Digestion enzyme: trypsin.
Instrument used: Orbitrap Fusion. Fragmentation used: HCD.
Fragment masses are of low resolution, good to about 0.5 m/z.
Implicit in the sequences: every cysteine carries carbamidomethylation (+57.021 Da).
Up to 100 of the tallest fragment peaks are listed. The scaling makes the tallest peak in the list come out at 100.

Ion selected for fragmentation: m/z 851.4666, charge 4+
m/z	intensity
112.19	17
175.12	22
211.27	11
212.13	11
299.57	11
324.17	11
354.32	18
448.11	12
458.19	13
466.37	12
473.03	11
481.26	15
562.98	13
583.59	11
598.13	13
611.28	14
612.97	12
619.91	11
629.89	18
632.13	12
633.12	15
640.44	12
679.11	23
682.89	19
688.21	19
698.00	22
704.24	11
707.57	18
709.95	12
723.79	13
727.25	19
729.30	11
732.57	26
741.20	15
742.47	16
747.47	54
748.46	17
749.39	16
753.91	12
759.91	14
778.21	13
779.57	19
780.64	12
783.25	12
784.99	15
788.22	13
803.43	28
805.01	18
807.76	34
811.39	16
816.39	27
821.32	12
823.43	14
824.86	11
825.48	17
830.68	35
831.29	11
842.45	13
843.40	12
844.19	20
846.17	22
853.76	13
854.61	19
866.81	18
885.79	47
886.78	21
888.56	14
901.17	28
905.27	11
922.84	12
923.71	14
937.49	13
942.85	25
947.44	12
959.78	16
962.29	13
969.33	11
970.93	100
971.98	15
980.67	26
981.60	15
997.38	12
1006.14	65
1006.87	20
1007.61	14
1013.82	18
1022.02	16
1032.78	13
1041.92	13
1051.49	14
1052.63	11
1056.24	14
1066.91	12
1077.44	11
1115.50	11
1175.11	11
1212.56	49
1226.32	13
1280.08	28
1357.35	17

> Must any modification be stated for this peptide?
No modifications to list.

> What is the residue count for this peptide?
Number of residues: 33.

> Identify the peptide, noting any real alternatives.
1) KAKTDPEPLPSEVAGLAGRPEADNLVGIFAALR, near certain, 99%

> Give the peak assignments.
{"175.12": "y1", "732.57": "b14 2+", "747.47": "y7", "748.46": "y7 isotope", "885.79": "y17 2+", "959.78": "b19 2+ or y9", "970.93": "y19 2+", "980.67": "b9", "981.60": "b9 isotope", "1006.14": "y20 2+", "1212.56": "y24 2+", "1357.35": "b27 2+"}

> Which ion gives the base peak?
m/z 970.93: y19 2+, the last 19 residues (GLAGRPEADNLVGIFAALR), charge 2+.

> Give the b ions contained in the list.
b9, b14 and b27.

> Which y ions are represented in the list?
y1, y7, y17, y19, y20 and y24.

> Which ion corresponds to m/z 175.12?
Assignment for m/z 175.12: y1, i.e. the last residue (R), charge 1+.